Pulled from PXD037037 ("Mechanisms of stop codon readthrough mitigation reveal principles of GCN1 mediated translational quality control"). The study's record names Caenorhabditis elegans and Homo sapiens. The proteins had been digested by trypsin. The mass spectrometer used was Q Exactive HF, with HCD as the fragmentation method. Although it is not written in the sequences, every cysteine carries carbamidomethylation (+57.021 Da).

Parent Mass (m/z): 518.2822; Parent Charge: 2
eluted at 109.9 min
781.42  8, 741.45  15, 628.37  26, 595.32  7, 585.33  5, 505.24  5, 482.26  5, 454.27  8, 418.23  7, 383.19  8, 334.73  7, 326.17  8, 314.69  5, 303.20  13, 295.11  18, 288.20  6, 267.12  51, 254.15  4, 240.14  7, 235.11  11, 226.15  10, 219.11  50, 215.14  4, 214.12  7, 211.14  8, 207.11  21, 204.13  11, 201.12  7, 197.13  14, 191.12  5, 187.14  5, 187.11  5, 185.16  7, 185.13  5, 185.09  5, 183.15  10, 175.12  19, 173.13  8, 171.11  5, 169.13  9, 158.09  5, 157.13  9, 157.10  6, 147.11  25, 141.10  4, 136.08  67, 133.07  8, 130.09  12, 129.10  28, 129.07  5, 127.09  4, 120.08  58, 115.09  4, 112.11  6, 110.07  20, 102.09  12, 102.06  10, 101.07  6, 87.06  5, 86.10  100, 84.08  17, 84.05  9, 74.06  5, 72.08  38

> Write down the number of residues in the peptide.
9 residues long.

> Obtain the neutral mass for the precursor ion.
Applying (m/z − 1.00728) × 2 yields 1034.550 Da.

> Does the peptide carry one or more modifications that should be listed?
No, none to report.

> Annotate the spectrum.
y1 (147.11) | y3 (303.20) | y4 (418.23) | y6 (628.37) | y6^2 (314.69) | y7 (741.45) | b2 (295.11) | b4 (505.24) | y1-18 (129.10) | y1-17 (130.09) | a2 (267.12) | internal-GV (157.10) | internal-LP-28 (183.15) | internal-LP (211.14) | internal-PLD (326.17) | internal-PLDG (383.19) | internal-PLDGV (482.26) | imm(V) (72.08) | imm(K-17) (84.08) | imm(L/I) (86.10) | imm(Y) (136.08)

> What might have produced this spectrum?
YMLPLDGVK 0.99

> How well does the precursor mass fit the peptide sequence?
The theoretical value, m/z 518.2808, yields a relative error of +2.7 ppm.

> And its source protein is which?
Dynamin (dyn-1, P39055, Caenorhabditis elegans), residues 562 to 570.

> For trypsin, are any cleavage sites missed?
The peptide contains none.